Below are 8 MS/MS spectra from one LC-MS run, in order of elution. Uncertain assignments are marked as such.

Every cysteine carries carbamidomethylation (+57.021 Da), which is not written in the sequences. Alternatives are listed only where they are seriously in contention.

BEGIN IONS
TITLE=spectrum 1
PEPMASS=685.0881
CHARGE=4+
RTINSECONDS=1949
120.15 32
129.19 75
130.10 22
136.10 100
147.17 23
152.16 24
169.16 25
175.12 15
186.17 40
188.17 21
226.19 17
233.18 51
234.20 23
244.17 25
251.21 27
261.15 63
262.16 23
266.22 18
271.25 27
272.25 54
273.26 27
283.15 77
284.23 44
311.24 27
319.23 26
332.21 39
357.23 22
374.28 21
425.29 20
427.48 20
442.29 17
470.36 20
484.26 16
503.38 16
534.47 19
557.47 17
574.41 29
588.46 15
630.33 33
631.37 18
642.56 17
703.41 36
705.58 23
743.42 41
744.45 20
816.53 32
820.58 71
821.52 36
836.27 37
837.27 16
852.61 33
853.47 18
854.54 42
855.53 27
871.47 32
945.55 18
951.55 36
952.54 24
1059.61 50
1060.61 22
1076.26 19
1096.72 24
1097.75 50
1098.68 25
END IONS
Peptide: MEAAGKPTDKPN(+0.98)LVCGPVQICWHK (0.50); else MEAAGKPTDKPNLVCGPVQICWHK isolated at M+1 (0.20)
Deamidation and a 13C precursor both add about 1 Da.
Peak assignments under the best match: y1-H2O at 129.19, y1 at 147.17, a2 at 233.18, b2 at 261.15, y2-H2O at 266.22, y2 at 284.23, b3 at 332.21, b5-H2O or b9-H2O 2+ at 442.29, y3 at 470.36, y8 2+ at 534.47, b6 at 588.46, y4 at 630.33, y4 13C at 631.37, b20 3+ at 703.41, y5 at 743.42, y5 13C at 744.45, b16 2+ at 836.27, y6 at 871.47

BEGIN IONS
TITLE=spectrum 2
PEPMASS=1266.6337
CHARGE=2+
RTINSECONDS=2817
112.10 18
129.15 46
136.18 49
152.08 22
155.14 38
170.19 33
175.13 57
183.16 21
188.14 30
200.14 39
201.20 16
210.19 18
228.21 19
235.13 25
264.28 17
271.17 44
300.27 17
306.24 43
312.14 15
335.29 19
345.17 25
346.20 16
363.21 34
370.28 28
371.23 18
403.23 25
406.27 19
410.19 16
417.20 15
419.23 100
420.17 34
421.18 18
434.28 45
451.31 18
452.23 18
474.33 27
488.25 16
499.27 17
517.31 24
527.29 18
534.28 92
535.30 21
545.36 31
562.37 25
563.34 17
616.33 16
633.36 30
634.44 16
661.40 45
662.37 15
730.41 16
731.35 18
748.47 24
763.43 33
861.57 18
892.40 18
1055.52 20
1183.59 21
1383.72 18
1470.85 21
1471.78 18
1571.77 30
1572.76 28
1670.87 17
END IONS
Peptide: KYAAQVSIVTSSLQYENDDLMR isolated at M+1 (0.99)
Share of listed intensity explained: 58%
Backbone bonds with an ion: 16 of 21
Peak assignments: imm. Y at 136.18, y1 at 175.13, a2 at 264.28, y2 at 306.24, a3 at 335.29, b3-H2O at 345.17, b3 at 363.21, a4 at 406.27, b4-NH3 at 417.20, y3 at 419.23, y3 13C at 420.17, b4 at 434.28, y4-NH3 at 517.31, y4 at 534.28, y4 13C at 535.30, b5-NH3 at 545.36, b5 at 562.37, a6 at 633.36, b6 at 661.40, b6 13C at 662.37, b7-H2O at 730.41, b7-NH3 at 731.35, b7 at 748.47, y6 at 763.43, b8 at 861.57, y7 at 892.40, y8 at 1055.52, y9 at 1183.59, y11 at 1383.72, y13 at 1571.77, y13 13C at 1572.76, y14 at 1670.87

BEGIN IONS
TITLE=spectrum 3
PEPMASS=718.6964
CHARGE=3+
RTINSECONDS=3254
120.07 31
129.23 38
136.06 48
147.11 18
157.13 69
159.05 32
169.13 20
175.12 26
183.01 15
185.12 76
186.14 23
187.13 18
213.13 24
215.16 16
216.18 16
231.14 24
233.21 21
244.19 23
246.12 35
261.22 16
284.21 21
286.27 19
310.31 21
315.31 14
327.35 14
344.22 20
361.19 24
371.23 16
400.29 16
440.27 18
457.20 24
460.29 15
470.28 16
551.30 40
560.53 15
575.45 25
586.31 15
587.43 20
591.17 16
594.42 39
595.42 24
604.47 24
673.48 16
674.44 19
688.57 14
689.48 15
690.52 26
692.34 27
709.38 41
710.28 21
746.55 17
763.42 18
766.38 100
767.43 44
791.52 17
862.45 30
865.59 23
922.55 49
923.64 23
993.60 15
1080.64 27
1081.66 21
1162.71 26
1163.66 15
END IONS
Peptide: ALVDAGYDGIVSAGVGN(+0.98)GNLYK (0.90); else ALVDAGYDGIVSAGVGNGN(+0.98)LYK (0.05)
Same sequence; the site is what is uncertain.
Precursor error: +1.5 ppm
Share of listed intensity explained: 47%
Backbone bonds with an ion: 14 of 21
Peak assignments under the best match: y1-H2O at 129.23, imm. Y at 136.06, y1 at 147.11, a2 at 157.13, b2 at 185.12, b3 at 284.21, y2 at 310.31, b5 at 470.28, y5 at 594.42, b7 at 690.52, y6 at 709.38, y6 13C at 710.28, y7 at 766.38, y7 13C at 767.43, b9 at 862.45, y8 at 865.59, y9 at 922.55, y9 13C at 923.64, y10 at 993.60, y11 at 1080.64, y11 13C at 1081.66

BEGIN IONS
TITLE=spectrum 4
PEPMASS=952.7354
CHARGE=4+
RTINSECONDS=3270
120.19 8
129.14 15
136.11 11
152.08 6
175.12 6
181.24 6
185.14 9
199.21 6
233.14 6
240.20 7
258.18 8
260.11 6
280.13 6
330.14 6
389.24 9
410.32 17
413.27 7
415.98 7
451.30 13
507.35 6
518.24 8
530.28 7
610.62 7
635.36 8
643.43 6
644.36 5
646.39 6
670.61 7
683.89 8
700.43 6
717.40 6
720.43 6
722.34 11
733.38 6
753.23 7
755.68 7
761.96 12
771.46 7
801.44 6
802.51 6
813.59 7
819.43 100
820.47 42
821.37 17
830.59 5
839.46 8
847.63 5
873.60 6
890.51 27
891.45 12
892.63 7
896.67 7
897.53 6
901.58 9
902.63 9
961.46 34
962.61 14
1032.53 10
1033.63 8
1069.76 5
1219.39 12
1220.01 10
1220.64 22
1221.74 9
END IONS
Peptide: KTSSLSILAIAGVEPYQEKPGEEYMNEAQLAHFR isolated at M+1 (0.85)
Share of listed intensity explained: 29%
Backbone bonds with an ion: 9 of 33
Peak assignments: imm. F at 120.19, imm. Y at 136.11, y1 at 175.12, b8 2+ at 415.98, b9 2+ at 451.30, y4 at 530.28, y5 at 643.43, b7-NH3 at 700.43, b7 at 717.40, y6 at 771.46, y13 2+ at 819.43, b8 at 830.59, b9 at 901.58, y20 2+ at 1219.39

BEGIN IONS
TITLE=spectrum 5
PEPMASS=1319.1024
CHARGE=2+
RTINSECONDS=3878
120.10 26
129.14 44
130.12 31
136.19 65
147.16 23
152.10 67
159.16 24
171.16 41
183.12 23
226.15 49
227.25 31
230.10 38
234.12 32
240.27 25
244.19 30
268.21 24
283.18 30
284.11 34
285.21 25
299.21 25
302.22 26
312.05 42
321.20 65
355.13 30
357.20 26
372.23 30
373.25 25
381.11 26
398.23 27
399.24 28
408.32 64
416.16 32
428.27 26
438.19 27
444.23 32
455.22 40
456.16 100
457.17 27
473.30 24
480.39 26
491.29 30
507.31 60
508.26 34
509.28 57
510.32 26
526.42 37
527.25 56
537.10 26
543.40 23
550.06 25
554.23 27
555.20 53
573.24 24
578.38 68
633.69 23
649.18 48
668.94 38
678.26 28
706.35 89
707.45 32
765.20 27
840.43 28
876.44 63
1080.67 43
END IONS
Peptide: QN(+0.98)GDGVGGSITYDYEGFGIGAAVSSSK (0.60); else Q(+0.98)NGDGVGGSITYDYEGFGIGAAVSSSK (0.25)
Peak assignments under the best match: imm. F at 120.10, y1-H2O at 129.14, imm. Y at 136.19, y1 at 147.16, b2-H2O at 226.15, y2 at 234.12, b2 at 244.19, b3-H2O at 283.18, b3-NH3 at 284.11, y3 at 321.20, b4-H2O at 398.23, b4-NH3 at 399.24, y4 at 408.32, b4 at 416.16, b5-H2O at 455.22, b5-NH3 at 456.16, b5-NH3 13C at 457.17, b5 at 473.30, y5 at 507.31, b6-H2O at 554.23, b6-NH3 at 555.20, y6 at 578.38, y7 at 649.18, y8 at 706.35, y8 13C at 707.45, y10 at 876.44, y12 at 1080.67

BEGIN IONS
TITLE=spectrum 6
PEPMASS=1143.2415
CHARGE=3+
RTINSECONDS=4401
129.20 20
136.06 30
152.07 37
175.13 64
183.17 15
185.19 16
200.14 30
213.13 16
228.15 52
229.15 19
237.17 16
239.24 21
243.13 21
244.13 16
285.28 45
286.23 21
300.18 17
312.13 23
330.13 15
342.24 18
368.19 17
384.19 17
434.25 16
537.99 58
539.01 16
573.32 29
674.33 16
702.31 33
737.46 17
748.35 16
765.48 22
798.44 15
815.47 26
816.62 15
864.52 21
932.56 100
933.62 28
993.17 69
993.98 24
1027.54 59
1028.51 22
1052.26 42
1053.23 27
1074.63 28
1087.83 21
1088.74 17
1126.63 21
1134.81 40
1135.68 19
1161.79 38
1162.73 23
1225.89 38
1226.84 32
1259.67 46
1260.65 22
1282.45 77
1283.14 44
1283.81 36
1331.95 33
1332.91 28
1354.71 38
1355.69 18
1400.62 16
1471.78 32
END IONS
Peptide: NLGIETHVIEFAPMLMAEQ(+0.98)LDQMGGEQLRR (0.40); else NLGIETHVIEFAPMLMAEQLDQMGGEQLRR isolated at M+1 (0.30); else NLGIETHVIEFAPMLMAEQLDQ(+0.98)MGGEQLRR (0.10)
Deamidation and a 13C precursor both add about 1 Da.
Peak assignments under the best match: y1 at 175.13, a2 at 200.14, b2 at 228.15, b3 at 285.28, y9 2+ at 537.99, y18 3+ at 702.31, a7 at 737.46, b7-NH3 at 748.35, b7 at 765.48, y7-NH3 at 798.44, y7 at 815.47, y7 13C at 816.62, b8 at 864.52, y18 2+ at 1052.26, y9 at 1074.63, y20 2+ at 1161.79, y21 2+ at 1225.89, y22 2+ at 1282.45, y23 2+ at 1331.95, y24 2+ at 1400.62

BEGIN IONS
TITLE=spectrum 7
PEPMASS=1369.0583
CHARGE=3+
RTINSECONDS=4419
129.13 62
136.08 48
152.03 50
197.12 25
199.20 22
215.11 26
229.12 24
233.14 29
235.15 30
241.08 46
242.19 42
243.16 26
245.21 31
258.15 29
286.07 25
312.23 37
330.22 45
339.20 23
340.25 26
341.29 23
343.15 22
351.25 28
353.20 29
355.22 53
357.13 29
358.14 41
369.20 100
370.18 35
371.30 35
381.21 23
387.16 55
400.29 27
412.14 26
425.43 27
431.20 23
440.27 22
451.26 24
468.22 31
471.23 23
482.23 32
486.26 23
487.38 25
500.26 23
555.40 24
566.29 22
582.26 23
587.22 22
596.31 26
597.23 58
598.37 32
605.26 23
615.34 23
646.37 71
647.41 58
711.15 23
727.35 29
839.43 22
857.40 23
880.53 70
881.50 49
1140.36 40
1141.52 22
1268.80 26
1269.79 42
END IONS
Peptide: EEQLDELLNAVDITLKPEQIAELETPYKPHPVVGFK isolated at M+2 (0.55); else EEQLDELLN(+0.98)AVDITLKPEQIAELETPYKPHPVVGFK isolated at M+1 (0.30)
Deamidation and a 13C precursor both add about 1 Da.
Peak assignments under the best match: y1-H2O at 129.13, imm. Y at 136.08, b2-H2O at 241.08, y3 at 351.25, b3-H2O at 369.20, b3-H2O 13C at 370.18, b3 at 387.16, b4-H2O at 482.23, b4 at 500.26, a5 at 587.22, b5-H2O at 597.23, b5 at 615.34, y6 at 646.37, b6-NH3 at 727.35, b7-H2O at 839.43, b7 at 857.40, y8 at 880.53, y8 13C at 881.50, y20 2+ at 1140.36, y11 at 1268.80

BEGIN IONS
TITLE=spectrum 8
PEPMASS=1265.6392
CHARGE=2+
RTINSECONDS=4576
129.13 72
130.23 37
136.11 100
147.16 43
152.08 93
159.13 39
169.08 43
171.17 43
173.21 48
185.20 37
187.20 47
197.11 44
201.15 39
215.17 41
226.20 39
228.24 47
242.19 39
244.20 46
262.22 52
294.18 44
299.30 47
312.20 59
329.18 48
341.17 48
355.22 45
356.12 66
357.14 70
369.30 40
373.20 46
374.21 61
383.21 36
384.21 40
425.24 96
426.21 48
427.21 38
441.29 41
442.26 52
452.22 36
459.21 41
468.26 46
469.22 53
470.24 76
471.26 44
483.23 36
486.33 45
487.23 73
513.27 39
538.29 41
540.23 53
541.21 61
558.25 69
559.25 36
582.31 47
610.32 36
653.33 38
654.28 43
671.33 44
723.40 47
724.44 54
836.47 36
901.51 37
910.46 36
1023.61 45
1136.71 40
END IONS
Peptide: N(+0.98)GSNIALLNAMGHVIIEENLYDK isolated at M+1 (0.85); else NGSN(+0.98)IALLNAMGHVIIEENLYDK isolated at M+1 (0.05)
Share of listed intensity explained: 34%
Backbone bonds with an ion: 12 of 22
Peak assignments under the best match: y1-H2O at 129.13, imm. Y at 136.11, y1 at 147.16, b2 at 173.21, y2 at 262.22, b4-NH3 at 357.14, b4 at 374.21, y3 at 425.24, b5-H2O at 469.22, b5-NH3 at 470.24, b5 at 487.23, y4 at 538.29, b6 at 558.25, b7-H2O at 653.33, b7 at 671.33, y7 at 910.46, y8 at 1023.61, y9 at 1136.71

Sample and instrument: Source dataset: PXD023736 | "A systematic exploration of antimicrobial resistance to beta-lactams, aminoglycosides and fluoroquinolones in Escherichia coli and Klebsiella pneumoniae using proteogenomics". Sample from Escherichia coli. For digestion, trypsin was used. Fragmentation: HCD; instrument: Orbitrap Fusion Lumos. Fragment masses are of low resolution, good to about 0.5 m/z.